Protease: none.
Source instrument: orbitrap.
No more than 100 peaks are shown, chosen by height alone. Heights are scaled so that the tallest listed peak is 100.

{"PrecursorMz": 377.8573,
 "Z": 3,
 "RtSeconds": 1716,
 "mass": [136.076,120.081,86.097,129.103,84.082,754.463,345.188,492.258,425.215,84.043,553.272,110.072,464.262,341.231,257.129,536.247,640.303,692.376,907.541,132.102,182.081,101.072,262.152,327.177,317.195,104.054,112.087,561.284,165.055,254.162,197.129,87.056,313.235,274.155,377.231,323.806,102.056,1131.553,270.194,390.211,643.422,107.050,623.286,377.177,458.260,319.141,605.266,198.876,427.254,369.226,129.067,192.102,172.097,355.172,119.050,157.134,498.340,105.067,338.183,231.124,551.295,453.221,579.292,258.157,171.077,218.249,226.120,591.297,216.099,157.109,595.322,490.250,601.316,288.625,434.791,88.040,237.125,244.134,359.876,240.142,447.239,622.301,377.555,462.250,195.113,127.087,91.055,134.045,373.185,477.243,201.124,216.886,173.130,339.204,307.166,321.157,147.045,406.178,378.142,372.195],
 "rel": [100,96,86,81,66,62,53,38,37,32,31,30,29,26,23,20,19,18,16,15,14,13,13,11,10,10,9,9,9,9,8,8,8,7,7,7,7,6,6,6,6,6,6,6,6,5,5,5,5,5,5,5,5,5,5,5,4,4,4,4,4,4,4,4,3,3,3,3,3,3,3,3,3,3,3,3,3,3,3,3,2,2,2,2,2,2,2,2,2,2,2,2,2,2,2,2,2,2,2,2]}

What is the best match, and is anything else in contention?
RTSFSQSRY
Confidence in the match: firm

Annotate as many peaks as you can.
- 101.072: Q immonium
- 112.087: R-NH3 immonium
- 120.081: F immonium
- 136.076: Y immonium
- 182.081: y(1)
- 258.157: b(2)
- 317.195: a(3)
- 321.157: y(2)-NH3
- 327.177: b(3)-H2O
- 338.183: y(2)
- 345.188: b(3)
- 425.215: y(3)
- 464.262: a(4)
- 492.258: b(4)
- 536.247: y(4)-NH3
- 551.295: a(5)
- 553.272: y(4)
- 561.284: b(5)-H2O
- 579.292: b(5)
- 622.301: y(5)-H2O
- 623.286: y(5)-NH3
- 640.303: y(5)
- 1131.553: prec

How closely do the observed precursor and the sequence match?
The calculated value is m/z 377.8562, and the resulting error is +2.8 ppm.

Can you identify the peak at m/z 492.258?
m/z 492.258: b(4), the first 4 residues (RTSF), charge 1+.

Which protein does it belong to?
Ankyrin repeat and BTB/POZ domain-containing protein 2 (ABTB2, Q8N961), residues 753 to 761.

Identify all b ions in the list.
b2, b3, b4 and b5.